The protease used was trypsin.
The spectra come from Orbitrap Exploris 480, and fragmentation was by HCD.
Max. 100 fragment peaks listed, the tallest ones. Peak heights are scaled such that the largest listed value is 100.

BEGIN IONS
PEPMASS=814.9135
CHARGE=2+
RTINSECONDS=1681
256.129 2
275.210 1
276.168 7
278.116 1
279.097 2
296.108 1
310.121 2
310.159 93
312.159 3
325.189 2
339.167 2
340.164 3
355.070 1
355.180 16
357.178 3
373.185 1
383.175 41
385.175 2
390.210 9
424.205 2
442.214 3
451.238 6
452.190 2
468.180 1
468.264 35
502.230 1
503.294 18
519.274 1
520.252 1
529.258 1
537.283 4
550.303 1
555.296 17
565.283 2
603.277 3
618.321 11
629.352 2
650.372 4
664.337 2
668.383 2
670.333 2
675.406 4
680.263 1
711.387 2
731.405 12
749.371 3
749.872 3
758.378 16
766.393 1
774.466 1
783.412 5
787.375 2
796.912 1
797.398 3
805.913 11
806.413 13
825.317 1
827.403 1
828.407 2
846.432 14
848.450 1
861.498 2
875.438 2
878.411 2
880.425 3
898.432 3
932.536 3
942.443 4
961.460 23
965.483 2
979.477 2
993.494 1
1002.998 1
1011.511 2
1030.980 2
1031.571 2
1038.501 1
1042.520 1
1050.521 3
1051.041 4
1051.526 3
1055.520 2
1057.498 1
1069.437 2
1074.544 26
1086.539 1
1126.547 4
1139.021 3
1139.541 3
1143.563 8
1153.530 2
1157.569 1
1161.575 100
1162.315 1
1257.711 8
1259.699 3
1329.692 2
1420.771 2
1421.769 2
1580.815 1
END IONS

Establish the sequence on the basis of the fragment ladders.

For precursor m/z 814.9135 and charge 2+: neutral mass 1627.812 Da.

y series, read from the C-terminus, beginning at water plus a proton (19.018):
y2 276.168: +257.150 = a gap that fits E + K, or R + T (order open)
y3 390.210: +114.042 = N
y4 503.294: +113.084 = L/I
y5 618.321: +115.027 = D
y6 731.405: +113.084 = L/I
y7 846.432: +115.027 = D
y8 961.460: +115.028 = D
y9 1074.544: +113.084 = L/I
y10 1161.575: +87.031 = S
Difference between MH+ and the last y ion: 467.24 = a gap that this step does not resolve

b ladder, read from the N-terminal end, beginning with a proton (1.007):
b(n) 468.264: +467.257 = a gap that this step does not resolve
b(n) 555.296: +87.032 = S
b(n) 668.383: +113.087 = L/I
b(n) 783.412: +115.029 = D
b(n) 898.432: +115.020 = D
b(n) 1011.511: +113.079 = L/I
b(n) 1126.547: +115.036 = D

From these steps alone: [467.257]SLDDLDLN[257.150]. L = Leu or Ile.

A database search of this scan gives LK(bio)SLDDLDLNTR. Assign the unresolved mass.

The gap of 467.257 is LK(bio), calculated 467.257.
The gap of 257.150 is TR, calculated 257.149.
Its calculated mass is 1627.824 Da, and the precursor gives 1627.812.

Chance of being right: 0.90
Identified fragments:
  276.168 y_2
  373.185 y_3-NH3
  390.210 y_3
  442.214 internal-K(bio)S
  451.238 b_2-NH3
  468.264 b_2
  503.294 y_4
  529.258 y_9-NH3++
  537.283 b_3-H2O
  555.296 b_3
  618.321 y_5
  650.372 b_4-H2O
  668.383 b_4
  731.405 y_6
  749.371 y_11-H2O++
  749.872 y_11-NH3++
  758.378 y_11++
  783.412 b_5
  805.913 precursor-H2O++
  806.413 precursor-NH3++
  846.432 y_7
  880.425 b_6-H2O
  898.432 b_6
  961.460 y_8
  1011.511 b_7
  1074.544 y_9
  1126.547 b_8
  1143.563 y_10-H2O
  1161.575 y_10